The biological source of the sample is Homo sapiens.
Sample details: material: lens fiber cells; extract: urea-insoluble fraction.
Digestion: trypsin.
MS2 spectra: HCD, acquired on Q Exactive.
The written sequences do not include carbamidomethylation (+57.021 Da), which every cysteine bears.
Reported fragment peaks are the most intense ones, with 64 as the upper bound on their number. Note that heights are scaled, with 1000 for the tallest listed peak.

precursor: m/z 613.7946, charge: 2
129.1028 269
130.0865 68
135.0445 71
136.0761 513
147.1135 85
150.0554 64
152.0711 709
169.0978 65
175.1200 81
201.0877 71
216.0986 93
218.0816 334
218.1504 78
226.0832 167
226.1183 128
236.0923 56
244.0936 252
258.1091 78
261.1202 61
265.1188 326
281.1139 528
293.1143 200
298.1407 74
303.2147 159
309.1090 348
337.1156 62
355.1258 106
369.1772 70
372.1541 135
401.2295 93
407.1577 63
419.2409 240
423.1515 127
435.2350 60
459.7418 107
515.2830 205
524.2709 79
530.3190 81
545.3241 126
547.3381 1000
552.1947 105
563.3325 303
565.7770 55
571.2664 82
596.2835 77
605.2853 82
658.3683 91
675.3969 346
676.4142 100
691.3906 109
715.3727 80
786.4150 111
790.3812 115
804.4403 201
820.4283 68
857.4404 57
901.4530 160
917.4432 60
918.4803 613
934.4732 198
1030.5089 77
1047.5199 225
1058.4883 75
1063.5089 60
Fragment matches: no ion series assigned
Top candidate: unassigned